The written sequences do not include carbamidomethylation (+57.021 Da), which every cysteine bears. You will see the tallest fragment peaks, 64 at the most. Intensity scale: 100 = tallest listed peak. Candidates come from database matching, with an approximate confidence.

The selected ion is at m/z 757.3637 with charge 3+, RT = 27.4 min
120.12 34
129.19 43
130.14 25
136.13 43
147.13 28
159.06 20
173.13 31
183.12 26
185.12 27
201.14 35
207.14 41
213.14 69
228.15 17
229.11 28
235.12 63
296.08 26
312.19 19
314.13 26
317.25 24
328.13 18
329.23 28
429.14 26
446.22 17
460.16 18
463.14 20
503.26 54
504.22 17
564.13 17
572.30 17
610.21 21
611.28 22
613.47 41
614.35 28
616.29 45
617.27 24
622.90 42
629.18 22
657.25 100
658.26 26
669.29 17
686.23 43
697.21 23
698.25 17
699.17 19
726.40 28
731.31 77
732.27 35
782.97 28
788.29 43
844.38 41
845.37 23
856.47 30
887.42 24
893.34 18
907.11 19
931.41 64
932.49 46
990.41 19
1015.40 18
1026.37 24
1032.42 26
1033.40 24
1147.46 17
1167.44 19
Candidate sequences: {"AYVEM(ox)STIDPDTSLDIGEGIK": "99%"}
Modified residues: oxidation on M5
Chemical formula: C97H156N22O38S
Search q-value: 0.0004
Protein: Cytokine-like nuclear factor N-PAC (Ndf, Q8T079)
Organism: Drosophila melanogaster
What each peak is: 136.13 imm. Y; 147.13 y(1); 159.06 y(3)^2+; 207.14 a(2); 235.12 b(2); 317.25 y(3); 429.14 y(4)-17; 446.22 y(4); 463.14 b(4); 503.26 y(5); 504.22 y(5) M+1; 610.21 b(5); 616.29 y(6); 617.27 y(6) M+1; 622.90 y(12)^2+; 697.21 b(6); 731.31 y(7); 732.27 y(7) M+1; 844.38 y(8); 845.37 y(8) M+1; 893.34 b(8)-18; 931.41 y(9); 932.49 y(9) M+1; 1026.37 b(9); 1032.42 y(10); 1147.46 y(11)

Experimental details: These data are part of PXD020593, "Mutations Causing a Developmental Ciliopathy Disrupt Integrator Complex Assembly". Species listed for the study: Drosophila melanogaster and Homo sapiens. The sample: strain: S2. Protease used: trypsin. Acquired on Orbitrap Fusion. Expect fragment mass errors of up to 0.5 m/z.